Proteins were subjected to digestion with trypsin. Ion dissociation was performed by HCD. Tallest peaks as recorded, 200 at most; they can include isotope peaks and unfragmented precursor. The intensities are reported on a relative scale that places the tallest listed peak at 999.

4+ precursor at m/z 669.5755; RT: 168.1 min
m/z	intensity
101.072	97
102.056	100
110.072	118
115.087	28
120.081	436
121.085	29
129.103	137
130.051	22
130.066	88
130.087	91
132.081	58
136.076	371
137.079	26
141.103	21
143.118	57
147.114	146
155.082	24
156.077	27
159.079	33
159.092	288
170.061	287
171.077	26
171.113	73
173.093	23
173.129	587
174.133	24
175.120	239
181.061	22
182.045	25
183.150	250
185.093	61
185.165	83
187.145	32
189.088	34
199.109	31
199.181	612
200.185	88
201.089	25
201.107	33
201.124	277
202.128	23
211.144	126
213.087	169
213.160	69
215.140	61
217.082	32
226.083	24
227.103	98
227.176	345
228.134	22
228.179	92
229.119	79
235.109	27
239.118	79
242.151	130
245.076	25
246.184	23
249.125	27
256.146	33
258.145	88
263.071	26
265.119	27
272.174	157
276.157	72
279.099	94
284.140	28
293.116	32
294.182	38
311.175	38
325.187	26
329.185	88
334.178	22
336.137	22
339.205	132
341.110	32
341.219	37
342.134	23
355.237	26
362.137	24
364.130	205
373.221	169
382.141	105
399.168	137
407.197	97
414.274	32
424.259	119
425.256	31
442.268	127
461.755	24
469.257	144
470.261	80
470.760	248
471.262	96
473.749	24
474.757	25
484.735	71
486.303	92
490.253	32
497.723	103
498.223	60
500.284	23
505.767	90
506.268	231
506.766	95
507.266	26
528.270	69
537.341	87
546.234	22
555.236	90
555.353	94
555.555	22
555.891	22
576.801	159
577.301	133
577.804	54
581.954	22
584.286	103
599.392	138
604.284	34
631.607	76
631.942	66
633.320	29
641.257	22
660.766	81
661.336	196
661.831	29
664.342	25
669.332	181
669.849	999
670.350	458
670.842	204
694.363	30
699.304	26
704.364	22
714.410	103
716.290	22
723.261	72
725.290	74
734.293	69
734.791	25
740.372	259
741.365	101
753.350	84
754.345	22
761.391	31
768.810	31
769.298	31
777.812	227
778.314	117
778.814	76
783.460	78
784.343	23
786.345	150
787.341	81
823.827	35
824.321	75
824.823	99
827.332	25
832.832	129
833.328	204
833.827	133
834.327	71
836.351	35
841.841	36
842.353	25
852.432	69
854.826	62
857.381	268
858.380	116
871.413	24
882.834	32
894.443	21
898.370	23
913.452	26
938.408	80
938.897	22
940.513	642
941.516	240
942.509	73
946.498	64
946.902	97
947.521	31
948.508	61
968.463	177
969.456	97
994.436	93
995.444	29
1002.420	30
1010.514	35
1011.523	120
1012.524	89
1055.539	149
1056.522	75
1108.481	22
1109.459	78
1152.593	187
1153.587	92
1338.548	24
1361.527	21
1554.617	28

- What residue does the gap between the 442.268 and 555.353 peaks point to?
  The spacing of 113.085 matches leucine or isoleucine (L/I), whose residue mass is 113.084.

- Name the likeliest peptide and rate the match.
  1. TVAGIIVEPIQSEGGDN(deam)HASDDFFR (firm, 99%)

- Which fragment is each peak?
  175.120  y1
469.257  y3
584.286  y4
699.304  y5
786.345  y6
857.381  y7
994.436  y8
497.723  y8^2
1109.459  y9
555.236  y9^2
641.257  y11^2
1338.548  y12
734.293  y13^2
1554.617  y14
777.812  y14^2
841.841  y15^2
898.370  y16^2
946.902  y17^2
631.607  y17^3
201.124  b2
329.185  b4
442.268  b5
555.353  b6
783.460  b8
546.234  y9-H2O^2
660.766  y12-H2O^2
725.290  y13-H2O^2
768.810  y14-H2O^2
769.298  y14-NH3^2
832.832  y15-H2O^2
833.328  y15-NH3^2
938.408  y17-NH3^2
1002.420  y18-H2O^2
311.175  b4-H2O
424.259  b5-H2O
537.341  b6-H2O
173.129  a2
414.274  a5
228.134  int VAG
242.151  int AGI
339.205  int PIQ
341.219  int VAGI
355.237  int AGII
101.072  imm. Q
102.056  imm. E
110.072  imm. H
120.081  imm. F
121.085  imm. F iso1
174.133  a2 iso1
202.128  b2 iso1
470.261  y3 iso1
498.223  y8^2 iso1
631.942  y17^3 iso1
734.791  y13^2 iso1
778.314  y14^2 iso1
778.814  y14^2 iso2
833.827  y15-NH3^2 iso1
834.327  y15-NH3^2 iso2
858.380  y7 iso1
995.444  y8 iso1

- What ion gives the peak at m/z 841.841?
  At m/z 841.841 the ion is y15^2, which denotes the last 15 residues (QSEGGDNHASDDFFR), charge 2+.

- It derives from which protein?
  4-aminobutyrate aminotransferase, mitochondrial (ABAT, P80404), residues 286 to 310.

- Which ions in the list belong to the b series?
  b2, b4, b5, b6 and b8.

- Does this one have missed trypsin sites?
  Zero missed sites.